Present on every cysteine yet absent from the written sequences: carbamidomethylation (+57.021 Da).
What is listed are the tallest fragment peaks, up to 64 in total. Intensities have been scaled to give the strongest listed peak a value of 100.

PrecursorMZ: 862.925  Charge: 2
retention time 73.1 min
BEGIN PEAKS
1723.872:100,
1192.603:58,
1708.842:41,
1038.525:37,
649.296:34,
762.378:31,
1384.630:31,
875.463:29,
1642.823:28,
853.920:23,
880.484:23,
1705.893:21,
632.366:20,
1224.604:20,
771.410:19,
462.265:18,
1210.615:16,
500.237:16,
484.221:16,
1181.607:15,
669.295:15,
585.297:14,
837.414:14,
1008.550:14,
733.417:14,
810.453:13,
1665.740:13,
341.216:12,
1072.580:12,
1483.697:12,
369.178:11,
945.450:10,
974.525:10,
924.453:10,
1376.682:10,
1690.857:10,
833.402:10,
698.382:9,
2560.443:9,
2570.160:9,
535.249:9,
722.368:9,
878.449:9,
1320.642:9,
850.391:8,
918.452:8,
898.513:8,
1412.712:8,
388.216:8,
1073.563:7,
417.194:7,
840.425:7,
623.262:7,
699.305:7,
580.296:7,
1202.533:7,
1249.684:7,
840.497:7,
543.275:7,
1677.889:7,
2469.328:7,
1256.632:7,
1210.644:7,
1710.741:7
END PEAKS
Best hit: QLVCWYLINM[+15.9949]GSPK
Reliability: 99%
Chemical formula: C78H121N19O21S2 | Intensity explained: 33% | Backbone bonds with an ion: 9 of 13 | Measured neutral mass: 1723.835 Da
Annotated peaks: 388.22 y4 | 535.25 y5 | 649.30 y6 | 762.38 y7 | 875.46 y8 | 1038.53 y9 | 1224.60 y10 | 1384.63 y11 | 1483.70 y12 | 341.22 b3 | 850.39 b6 | 585.30 y6-CH4SO | 698.38 y7-CH4SO | 974.53 y9-CH4SO | 1320.64 y11-CH4SO | 484.22 b4-NH3 | 945.45 b7-H2O | 853.92 parent-H2O²⁺ | 623.26 int(CWYL)

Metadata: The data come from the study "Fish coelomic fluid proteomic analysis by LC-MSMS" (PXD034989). Proteins were cut into peptides with trypsin. Measured on timsTOF Pro.